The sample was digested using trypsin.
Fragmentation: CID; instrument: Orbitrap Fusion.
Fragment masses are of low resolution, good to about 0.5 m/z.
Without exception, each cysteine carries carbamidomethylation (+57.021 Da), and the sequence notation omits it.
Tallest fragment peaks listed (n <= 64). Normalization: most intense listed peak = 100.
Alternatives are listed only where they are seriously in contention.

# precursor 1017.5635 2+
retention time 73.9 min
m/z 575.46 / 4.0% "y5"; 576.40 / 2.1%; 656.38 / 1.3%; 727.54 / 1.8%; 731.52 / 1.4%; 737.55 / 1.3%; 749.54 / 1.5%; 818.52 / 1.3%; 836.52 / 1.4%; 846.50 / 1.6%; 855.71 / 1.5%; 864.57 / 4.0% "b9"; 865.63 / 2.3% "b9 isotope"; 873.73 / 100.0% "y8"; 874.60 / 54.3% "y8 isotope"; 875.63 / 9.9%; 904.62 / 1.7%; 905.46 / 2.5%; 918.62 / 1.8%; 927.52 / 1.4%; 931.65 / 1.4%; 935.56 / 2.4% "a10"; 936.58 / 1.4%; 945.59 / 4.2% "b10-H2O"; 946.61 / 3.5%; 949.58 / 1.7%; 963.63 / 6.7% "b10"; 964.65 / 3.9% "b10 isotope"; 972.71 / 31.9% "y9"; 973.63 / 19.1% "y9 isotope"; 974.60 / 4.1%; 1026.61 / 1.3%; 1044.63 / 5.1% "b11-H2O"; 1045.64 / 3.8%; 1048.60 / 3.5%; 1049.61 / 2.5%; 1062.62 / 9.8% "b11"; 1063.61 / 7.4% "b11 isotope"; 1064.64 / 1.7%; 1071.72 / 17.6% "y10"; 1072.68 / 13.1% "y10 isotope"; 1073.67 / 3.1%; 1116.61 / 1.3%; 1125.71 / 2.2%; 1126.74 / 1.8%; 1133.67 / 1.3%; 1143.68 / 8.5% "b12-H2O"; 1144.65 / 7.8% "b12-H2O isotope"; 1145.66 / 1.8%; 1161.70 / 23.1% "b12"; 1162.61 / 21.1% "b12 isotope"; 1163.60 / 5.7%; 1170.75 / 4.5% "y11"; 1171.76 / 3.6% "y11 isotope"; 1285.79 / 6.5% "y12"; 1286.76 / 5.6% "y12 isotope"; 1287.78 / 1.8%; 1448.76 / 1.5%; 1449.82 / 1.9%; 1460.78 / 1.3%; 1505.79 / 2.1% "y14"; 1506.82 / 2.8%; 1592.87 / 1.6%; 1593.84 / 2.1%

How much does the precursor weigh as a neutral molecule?
2033.112 Da, from (m/z − 1.00728) × 2.

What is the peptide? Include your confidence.
LLAGSSGYDVVVPSNPFLAK (99%)

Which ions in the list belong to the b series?
b9, b10, b11 and b12.